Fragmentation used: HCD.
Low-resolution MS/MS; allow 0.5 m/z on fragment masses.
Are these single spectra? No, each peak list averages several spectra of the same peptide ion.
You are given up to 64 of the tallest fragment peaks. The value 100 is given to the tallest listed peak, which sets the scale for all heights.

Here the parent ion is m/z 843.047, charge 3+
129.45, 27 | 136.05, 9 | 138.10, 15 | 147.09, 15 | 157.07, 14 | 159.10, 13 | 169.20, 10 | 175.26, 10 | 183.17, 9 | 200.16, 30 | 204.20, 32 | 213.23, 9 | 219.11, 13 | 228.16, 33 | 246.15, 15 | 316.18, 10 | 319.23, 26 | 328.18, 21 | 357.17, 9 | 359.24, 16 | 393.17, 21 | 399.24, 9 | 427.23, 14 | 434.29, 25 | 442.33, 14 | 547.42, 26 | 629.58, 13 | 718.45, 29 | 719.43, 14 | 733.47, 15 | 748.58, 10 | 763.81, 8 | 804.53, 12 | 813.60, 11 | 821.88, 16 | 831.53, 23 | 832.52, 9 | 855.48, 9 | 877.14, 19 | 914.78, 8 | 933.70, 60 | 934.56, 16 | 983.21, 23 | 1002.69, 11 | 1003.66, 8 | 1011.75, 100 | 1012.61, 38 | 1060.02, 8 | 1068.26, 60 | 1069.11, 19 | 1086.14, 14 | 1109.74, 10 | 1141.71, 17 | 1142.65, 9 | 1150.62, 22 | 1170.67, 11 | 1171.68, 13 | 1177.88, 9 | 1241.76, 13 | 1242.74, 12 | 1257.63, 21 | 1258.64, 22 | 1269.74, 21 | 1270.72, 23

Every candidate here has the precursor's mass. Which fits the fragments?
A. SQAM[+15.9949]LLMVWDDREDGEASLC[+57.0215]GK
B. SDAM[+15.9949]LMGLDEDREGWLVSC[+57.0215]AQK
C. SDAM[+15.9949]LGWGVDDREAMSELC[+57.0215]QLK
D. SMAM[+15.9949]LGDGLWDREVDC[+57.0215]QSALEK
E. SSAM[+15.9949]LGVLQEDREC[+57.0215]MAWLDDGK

Choice E (SSAM[+15.9949]LGVLQEDREC[+57.0215]MAWLDDGK). Matched b and y ions by option: 6 for A, 4 for B, 3 for C, 4 for D and 17 for E.

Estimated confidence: high, 99%
Matched peaks:
  147.09 y1 or a2
  157.07 b2-18
  159.10 immonium W
  175.26 b2
  204.20 y2
  228.16 b3-18
  246.15 b3
  319.23 y3
  393.17 b4
  434.29 y4
  547.42 y5
  733.47 y6
  748.58 y12^2
  804.53 y7
  877.14 y14^2
  933.70 y15^2
  983.21 y16^2
  1002.69 y17-18^2
  1011.75 y17^2
  1068.26 y18^2
  1141.71 y19^2